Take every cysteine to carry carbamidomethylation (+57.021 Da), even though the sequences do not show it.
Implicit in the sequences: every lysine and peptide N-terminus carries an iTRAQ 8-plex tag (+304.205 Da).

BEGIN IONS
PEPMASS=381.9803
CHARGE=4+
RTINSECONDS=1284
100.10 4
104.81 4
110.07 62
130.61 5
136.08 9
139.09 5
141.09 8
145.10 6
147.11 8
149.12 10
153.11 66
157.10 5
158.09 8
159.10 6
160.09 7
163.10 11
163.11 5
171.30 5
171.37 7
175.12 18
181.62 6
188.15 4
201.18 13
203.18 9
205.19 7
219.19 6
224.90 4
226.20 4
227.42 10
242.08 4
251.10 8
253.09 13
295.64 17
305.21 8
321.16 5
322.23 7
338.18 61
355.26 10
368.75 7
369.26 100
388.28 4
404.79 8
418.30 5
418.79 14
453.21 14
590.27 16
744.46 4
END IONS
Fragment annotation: 110.07 (imm H); 136.08 (imm Y); 158.09 (y1-NH3); 175.12 (y1); 253.09 (int HD); 295.64 (y4^2+); 321.16 (y2-NH3); 338.18 (y2); 418.79 (b2^2+); 453.21 (y3); 590.27 (y4)
Top hit: KVVHDYR (prob. 0.99)
Theoretical neutral mass: 1523.9034 Da | Precursor error: -7.4 ppm | Matched intensity: 38% | Bonds covered: 5 of 6 | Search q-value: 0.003 | Order taken from the database: K1-V2

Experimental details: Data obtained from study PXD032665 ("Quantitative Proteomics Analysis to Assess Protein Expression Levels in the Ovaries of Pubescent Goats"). The sample material stems from Capra hircus. Ovarian proteins extracted, trypsin digested, iTRAQ labelled and pooled; Easy-nLC 1200 C18 nano-LC (60 min gradient) coupled to Orbitrap Exploris 480, nano-ESI positive, data-dependent acquisition with HCD. Conditions of this sample: strain: Anhui white goat; material: ovary; itraq mix: prepubertal and pubertal ovaries. The protease used was trypsin.